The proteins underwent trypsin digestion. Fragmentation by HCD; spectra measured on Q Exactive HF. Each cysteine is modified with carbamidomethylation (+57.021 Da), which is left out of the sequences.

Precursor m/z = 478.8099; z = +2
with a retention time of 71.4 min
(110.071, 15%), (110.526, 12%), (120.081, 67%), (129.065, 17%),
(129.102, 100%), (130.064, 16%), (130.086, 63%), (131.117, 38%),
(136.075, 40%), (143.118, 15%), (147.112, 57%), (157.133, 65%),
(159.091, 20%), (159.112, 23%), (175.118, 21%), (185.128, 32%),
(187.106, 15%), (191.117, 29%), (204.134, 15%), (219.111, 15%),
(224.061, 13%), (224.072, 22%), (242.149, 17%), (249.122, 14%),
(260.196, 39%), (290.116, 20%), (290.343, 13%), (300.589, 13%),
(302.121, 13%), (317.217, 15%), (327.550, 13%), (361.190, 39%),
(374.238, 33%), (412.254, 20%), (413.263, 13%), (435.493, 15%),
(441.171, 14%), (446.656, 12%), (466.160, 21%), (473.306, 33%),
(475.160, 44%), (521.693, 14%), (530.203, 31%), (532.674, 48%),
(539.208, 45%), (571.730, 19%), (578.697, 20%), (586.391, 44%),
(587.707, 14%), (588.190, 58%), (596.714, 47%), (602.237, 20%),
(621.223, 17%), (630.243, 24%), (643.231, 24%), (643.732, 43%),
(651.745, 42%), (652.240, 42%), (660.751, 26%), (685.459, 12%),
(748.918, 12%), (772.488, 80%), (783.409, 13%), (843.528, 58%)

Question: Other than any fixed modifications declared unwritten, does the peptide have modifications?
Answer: The answer is no.

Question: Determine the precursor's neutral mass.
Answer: The expression (m/z − 1.00728) × 2 evaluates to 955.605 Da.

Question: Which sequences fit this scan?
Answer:
  IASVIVGGLK	very strong

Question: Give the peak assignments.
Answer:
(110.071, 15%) unknown, (110.526, 12%) unknown, (120.081, 67%) unknown, (129.065, 17%) unknown,
(129.102, 100%) y1-H2O, (130.064, 16%) unknown, (130.086, 63%) y1-NH3, (131.117, 38%) unknown,
(136.075, 40%) unknown, (143.118, 15%) unknown, (147.112, 57%) y1, (157.133, 65%) a2,
(159.091, 20%) unknown, (159.112, 23%) unknown, (175.118, 21%) unknown, (185.128, 32%) b2,
(187.106, 15%) unknown, (191.117, 29%) unknown, (204.134, 15%) unknown, (219.111, 15%) unknown,
(224.061, 13%) unknown, (224.072, 22%) unknown, (242.149, 17%) unknown, (249.122, 14%) unknown,
(260.196, 39%) y2, (290.116, 20%) unknown, (290.343, 13%) unknown, (300.589, 13%) unknown,
(302.121, 13%) unknown, (317.217, 15%) y3, (327.550, 13%) unknown, (361.190, 39%) unknown,
(374.238, 33%) y4, (412.254, 20%) unknown, (413.263, 13%) y9-H2O 2+, (435.493, 15%) unknown,
(441.171, 14%) unknown, (446.656, 12%) unknown, (466.160, 21%) unknown, (473.306, 33%) y5,
(475.160, 44%) unknown, (521.693, 14%) unknown, (530.203, 31%) unknown, (532.674, 48%) unknown,
(539.208, 45%) unknown, (571.730, 19%) unknown, (578.697, 20%) unknown, (586.391, 44%) y6,
(587.707, 14%) unknown, (588.190, 58%) unknown, (596.714, 47%) unknown, (602.237, 20%) unknown,
(621.223, 17%) unknown, (630.243, 24%) unknown, (643.231, 24%) unknown, (643.732, 43%) unknown,
(651.745, 42%) unknown, (652.240, 42%) unknown, (660.751, 26%) unknown, (685.459, 12%) y7,
(748.918, 12%) unknown, (772.488, 80%) y8, (783.409, 13%) unknown, (843.528, 58%) y9

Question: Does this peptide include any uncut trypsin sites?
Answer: None.

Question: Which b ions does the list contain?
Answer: b2.

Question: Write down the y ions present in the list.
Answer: y1, y2, y3, y4, y5, y6, y7, y8 and y9.